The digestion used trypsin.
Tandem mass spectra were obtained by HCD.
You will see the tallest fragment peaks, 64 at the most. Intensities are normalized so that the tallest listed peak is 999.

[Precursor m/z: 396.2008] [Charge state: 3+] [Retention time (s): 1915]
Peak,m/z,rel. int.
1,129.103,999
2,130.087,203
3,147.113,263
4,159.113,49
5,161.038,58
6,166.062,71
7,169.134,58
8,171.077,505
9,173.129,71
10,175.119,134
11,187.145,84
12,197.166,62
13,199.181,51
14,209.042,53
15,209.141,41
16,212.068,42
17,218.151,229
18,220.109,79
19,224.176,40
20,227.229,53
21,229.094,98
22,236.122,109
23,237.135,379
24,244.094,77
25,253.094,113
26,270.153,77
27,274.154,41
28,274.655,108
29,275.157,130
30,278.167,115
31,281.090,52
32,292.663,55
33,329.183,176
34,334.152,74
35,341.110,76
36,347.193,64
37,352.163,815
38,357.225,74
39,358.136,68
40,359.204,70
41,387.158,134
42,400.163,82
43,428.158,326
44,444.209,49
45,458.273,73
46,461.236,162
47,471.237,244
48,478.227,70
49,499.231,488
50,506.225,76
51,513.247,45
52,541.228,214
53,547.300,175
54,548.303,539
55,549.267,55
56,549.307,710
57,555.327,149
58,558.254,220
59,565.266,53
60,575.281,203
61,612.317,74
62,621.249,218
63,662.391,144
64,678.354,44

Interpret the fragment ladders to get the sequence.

Given a precursor m/z of 396.2008 and a charge of 3+, the neutral mass equals 1185.581 Da.

From a start of water plus a proton (19.018), the y ions read from the C-terminal end:
y1 147.113: +128.095 = K
y2 218.151: +71.038 = A
y3 347.193: +129.042 = E
y4 461.236: +114.043 = N
y5 575.281: +114.045 = N
Taking the last y ion from MH+ leaves 611.31 = a gap (residues unknown)

b ions, from the N-terminus, starting at a proton (1.007):
b2 237.135: +236.128 = perhaps H + V (order unknown)
b3 352.163: +115.028 = D
b4 499.231: +147.068 = F
b5 612.317: +113.086 = L/I

The steps fix <236.128>DFLNNEAK, where a mass stands for residues that they leave open. L = Leu or Ile.

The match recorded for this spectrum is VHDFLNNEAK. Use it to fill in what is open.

236.128 = VH (calculated 236.127)
The peptide's calculated mass is 1185.578 Da.

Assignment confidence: almost certain
Annotated peaks:
mz,ion
129.103,y1-H2O
130.087,y1-NH3
147.113,y1
209.141,a2
218.151,y2
237.135,b2
329.183,y3-H2O
334.152,b3-H2O
347.193,y3
352.163,b3
358.136,int(NNE)
400.163,int(HDF)
444.209,y4-NH3
461.236,y4
471.237,a4
499.231,b4
513.247,int(HDFL)
558.254,y5-NH3
575.281,y5
612.317,b5